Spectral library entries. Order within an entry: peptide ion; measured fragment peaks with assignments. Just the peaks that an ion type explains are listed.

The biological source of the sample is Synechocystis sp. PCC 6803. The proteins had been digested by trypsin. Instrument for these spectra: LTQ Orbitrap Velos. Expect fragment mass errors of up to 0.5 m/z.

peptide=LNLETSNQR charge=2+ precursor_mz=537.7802
211.11, 4.12% "b2-17"
228.23, 23.19% "b2"
303.52, 3.11% "y5(2+)"
417.44, 11.07% "y3"
424.53, 9.52% "y7(2+)"
453.43, 11.07% "b4-17"
470.41, 18.29% "b4"
504.25, 74.39% "y4"
528.98, 100.00% "precursor-18(2+)"
571.36, 4.43% "b5"
588.37, 2.27% "y5-17"
605.39, 53.87% "y5"
606.36, 15.74% "y5+i"
658.43, 1.68% "b6"
716.46, 2.44% "y6-18"
734.42, 41.23% "y6"
735.45, 13.74% "y6+i"
829.54, 2.57% "y7-18"
847.53, 47.24% "y7"
848.51, 16.38% "y7+i"
ID confidence: near certain, 99%

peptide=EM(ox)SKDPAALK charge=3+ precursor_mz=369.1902
250.26, 49.33% "y5(2+)"
259.15, 12.23% "b2-18"
295.44, 50.73% "b5-18(2+)"
331.54, 100.00% "y3"
343.94, 55.93% "b6-18(2+)"
379.61, 49.30% "b7-18(2+)"
402.53, 26.00% "y4"
415.54, 58.74% "y8(2+)"
474.30, 5.91% "b4-18"
489.16, 2.97% "y9(2+)"
499.39, 37.07% "y5"
500.39, 12.09% "y5+i"
614.37, 4.64% "y6"
615.32, 1.93% "y6+i"
ID confidence: near certain, 99%